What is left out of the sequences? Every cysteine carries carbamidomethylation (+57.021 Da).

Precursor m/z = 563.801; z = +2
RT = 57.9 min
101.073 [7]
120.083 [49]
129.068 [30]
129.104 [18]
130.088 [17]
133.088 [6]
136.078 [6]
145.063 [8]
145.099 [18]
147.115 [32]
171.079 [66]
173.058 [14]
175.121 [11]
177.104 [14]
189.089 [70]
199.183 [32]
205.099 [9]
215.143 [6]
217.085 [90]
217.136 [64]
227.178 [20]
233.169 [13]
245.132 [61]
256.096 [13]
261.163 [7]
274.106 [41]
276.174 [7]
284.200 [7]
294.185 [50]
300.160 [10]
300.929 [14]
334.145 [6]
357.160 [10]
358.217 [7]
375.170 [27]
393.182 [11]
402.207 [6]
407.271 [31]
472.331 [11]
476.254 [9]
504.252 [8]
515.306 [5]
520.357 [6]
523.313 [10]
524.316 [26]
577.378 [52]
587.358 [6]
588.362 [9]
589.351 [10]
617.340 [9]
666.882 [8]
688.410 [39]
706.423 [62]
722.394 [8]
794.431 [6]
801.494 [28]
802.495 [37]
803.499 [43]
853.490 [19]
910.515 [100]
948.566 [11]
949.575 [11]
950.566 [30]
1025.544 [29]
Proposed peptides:
  TDGFEGLLFK (near certain)
Calculated mass: 1125.5706 Da
Explained intensity: 58%
Bond coverage: 9 of 9
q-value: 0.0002
Stretches of unproven order: none
Peak labels: 147.115 y1; 294.185 y2; 407.271 y3; 520.357 y4; 577.378 y5; 706.423 y6; 853.490 y7; 910.515 y8; 1025.544 y9; 217.085 b2; 274.106 b3; 129.104 y1-H2O; 130.088 y1-NH3; 276.174 y2-H2O; 688.410 y6-H2O; 256.096 b3-H2O; 189.089 a2; 145.063 int. DG-CO; 173.058 int. DG; 177.104 int. GF-CO; 199.183 int. LL-CO; 205.099 int. GF; 227.178 int. LL; 233.169 int. LF-CO; 261.163 int. LF; 284.200 int. GLL; 300.160 int. EGL; 334.145 int. GFE; 120.083 Imm-F

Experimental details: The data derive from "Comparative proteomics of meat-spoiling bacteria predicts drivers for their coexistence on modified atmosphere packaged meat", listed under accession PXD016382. Sample details: material: bacterial cells; medium: meat simulation medium; time: exponential growth phase. Digestion enzyme: trypsin. The spectra come from Q Exactive HF-X, and fragmentation was by HCD.